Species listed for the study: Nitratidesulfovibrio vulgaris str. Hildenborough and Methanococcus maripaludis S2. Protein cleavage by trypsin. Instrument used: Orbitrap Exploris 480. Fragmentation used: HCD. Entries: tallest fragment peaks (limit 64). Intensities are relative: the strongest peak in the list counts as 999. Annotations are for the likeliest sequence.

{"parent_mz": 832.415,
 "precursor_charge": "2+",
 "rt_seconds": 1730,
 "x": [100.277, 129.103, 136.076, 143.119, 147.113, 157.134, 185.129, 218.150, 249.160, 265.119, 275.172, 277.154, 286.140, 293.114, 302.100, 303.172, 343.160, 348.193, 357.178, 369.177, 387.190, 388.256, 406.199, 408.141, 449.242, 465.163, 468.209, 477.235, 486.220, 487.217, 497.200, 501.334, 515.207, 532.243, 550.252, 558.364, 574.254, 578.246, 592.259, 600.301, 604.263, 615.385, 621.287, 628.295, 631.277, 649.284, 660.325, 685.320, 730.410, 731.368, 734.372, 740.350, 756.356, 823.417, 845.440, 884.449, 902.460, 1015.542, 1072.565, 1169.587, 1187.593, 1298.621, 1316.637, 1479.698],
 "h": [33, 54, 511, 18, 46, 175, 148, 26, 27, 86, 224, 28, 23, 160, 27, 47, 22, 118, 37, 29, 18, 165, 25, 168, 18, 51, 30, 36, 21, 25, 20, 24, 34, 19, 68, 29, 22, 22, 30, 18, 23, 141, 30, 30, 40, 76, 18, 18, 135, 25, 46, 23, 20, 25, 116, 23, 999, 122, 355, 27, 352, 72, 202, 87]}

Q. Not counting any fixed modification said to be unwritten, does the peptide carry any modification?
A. Yep: deamidation on N5.

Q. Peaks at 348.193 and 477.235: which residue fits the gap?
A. The gap comes to 129.042. The residue that fits is glutamate (E), residue mass 129.043.

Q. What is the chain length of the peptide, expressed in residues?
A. The peptide is 17 residues long.

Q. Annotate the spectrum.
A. 147.113 y1, 218.150 y2, 275.172 y3, 388.256 y4, 558.364 y6, 615.385 y7, 730.410 y8, 845.440 y9, 902.460 y10, 1015.542 y11, 1072.565 y12, 1187.593 y13, 1316.637 y14, 1479.698 y15, 740.350 y15 2+, 185.129 b2, 348.193 b3, 477.235 b4, 592.259 b5, 649.284 b6, 129.103 y1-H2O, 884.449 y10-H2O, 1169.587 y13-H2O, 1298.621 y14-H2O, 574.254 b5-H2O, 631.277 b6-H2O, 157.134 a2, 449.242 a4, 621.287 a6, 249.160 internal-LY-CO, 265.119 internal-YE-CO, 277.154 internal-LY, 286.140 internal-N(deam)GI, 293.114 internal-YE, 302.100 internal-EN(deam)G, 343.160 internal-N(deam)GIG, 406.199 internal-LYE, 408.141 internal-YEN(deam), 465.163 internal-YEN(deam)G, 136.076 Y immonium

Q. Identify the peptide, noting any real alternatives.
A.
#1 ALYEN(deam)GIGDDGGIIGAK (almost certain)

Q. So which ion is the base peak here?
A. That's y10 at m/z 902.460, in other words the last 10 residues (GDDGGIIGAK), charge 1+.

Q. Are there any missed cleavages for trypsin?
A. No, none.

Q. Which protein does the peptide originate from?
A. Tetrahydromethanopterin S-methyltransferase subunit A (mtrA, Q6LWZ0, Methanococcus maripaludis), residues 93 to 109 (not unique: other genes encoding it, 1).